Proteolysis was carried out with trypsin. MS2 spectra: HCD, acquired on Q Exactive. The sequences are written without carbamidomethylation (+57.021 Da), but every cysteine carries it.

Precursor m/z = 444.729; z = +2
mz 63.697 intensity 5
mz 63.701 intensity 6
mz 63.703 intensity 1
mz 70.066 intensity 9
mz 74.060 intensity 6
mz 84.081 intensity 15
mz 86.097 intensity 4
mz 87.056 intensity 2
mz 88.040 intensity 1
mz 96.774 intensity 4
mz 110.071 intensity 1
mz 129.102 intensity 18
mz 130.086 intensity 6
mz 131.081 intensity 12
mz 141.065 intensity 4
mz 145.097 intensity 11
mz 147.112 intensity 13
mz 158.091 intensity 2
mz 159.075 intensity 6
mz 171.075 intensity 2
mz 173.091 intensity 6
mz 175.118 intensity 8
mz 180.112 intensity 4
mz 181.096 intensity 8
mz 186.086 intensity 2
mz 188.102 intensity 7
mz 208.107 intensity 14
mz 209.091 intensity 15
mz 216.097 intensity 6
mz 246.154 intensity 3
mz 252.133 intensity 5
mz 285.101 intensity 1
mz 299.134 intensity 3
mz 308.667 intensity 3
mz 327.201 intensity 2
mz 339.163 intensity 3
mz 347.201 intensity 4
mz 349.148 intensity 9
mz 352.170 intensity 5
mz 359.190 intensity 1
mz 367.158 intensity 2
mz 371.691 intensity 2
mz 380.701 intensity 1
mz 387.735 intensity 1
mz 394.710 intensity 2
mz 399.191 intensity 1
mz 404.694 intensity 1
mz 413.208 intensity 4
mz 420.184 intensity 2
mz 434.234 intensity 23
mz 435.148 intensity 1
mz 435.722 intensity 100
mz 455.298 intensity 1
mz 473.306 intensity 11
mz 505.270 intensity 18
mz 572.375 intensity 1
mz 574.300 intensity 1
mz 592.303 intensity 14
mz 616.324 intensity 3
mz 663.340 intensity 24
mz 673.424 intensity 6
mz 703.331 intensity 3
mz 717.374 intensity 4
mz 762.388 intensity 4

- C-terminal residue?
  Arginine, R.

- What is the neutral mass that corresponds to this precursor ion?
  Neutral mass = 2 × (m/z − 1.00728) = 887.443 Da.

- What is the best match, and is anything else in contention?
  QPASASTAR
Chance of being right: 99%
Other contenders: none

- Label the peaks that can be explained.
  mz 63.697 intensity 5 [unknown]
mz 63.701 intensity 6 [unknown]
mz 63.703 intensity 1 [unknown]
mz 70.066 intensity 9 [imm. P]
mz 74.060 intensity 6 [imm. T]
mz 84.081 intensity 15 [unknown]
mz 86.097 intensity 4 [unknown]
mz 87.056 intensity 2 [unknown]
mz 88.040 intensity 1 [unknown]
mz 96.774 intensity 4 [unknown]
mz 110.071 intensity 1 [unknown]
mz 129.102 intensity 18 [unknown]
mz 130.086 intensity 6 [unknown]
mz 131.081 intensity 12 [int(AS-CO)]
mz 141.065 intensity 4 [int(AS-H2O)]
mz 145.097 intensity 11 [int(TA-CO)]
mz 147.112 intensity 13 [unknown]
mz 158.091 intensity 2 [y1-NH3]
mz 159.075 intensity 6 [int(AS)]
mz 171.075 intensity 2 [unknown]
mz 173.091 intensity 6 [int(TA)]
mz 175.118 intensity 8 [y1]
mz 180.112 intensity 4 [unknown]
mz 181.096 intensity 8 [unknown]
mz 186.086 intensity 2 [unknown]
mz 188.102 intensity 7 [unknown]
mz 208.107 intensity 14 [b2-H2O]
mz 209.091 intensity 15 [b2-NH3]
mz 216.097 intensity 6 [unknown]
mz 246.154 intensity 3 [y2]
mz 252.133 intensity 5 [unknown]
mz 285.101 intensity 1 [unknown]
mz 299.134 intensity 3 [unknown]
mz 308.667 intensity 3 [unknown]
mz 327.201 intensity 2 [unknown]
mz 339.163 intensity 3 [unknown]
mz 347.201 intensity 4 [y3]
mz 349.148 intensity 9 [unknown]
mz 352.170 intensity 5 [unknown]
mz 359.190 intensity 1 [unknown]
mz 367.158 intensity 2 [b4-NH3]
mz 371.691 intensity 2 [y8-H2O^2]
mz 380.701 intensity 1 [y8^2]
mz 387.735 intensity 1 [unknown]
mz 394.710 intensity 2 [unknown]
mz 399.191 intensity 1 [unknown]
mz 404.694 intensity 1 [unknown]
mz 413.208 intensity 4 [unknown]
mz 420.184 intensity 2 [unknown]
mz 434.234 intensity 23 [y4]
mz 435.148 intensity 1 [unknown]
mz 435.722 intensity 100 [precursor-H2O^2]
mz 455.298 intensity 1 [unknown]
mz 473.306 intensity 11 [unknown]
mz 505.270 intensity 18 [y5]
mz 572.375 intensity 1 [unknown]
mz 574.300 intensity 1 [unknown]
mz 592.303 intensity 14 [y6]
mz 616.324 intensity 3 [unknown]
mz 663.340 intensity 24 [y7]
mz 673.424 intensity 6 [unknown]
mz 703.331 intensity 3 [unknown]
mz 717.374 intensity 4 [unknown]
mz 762.388 intensity 4 [unknown]

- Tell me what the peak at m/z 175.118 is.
  The signal at m/z 175.118 corresponds to y1, namely the last residue (R), charge 1+.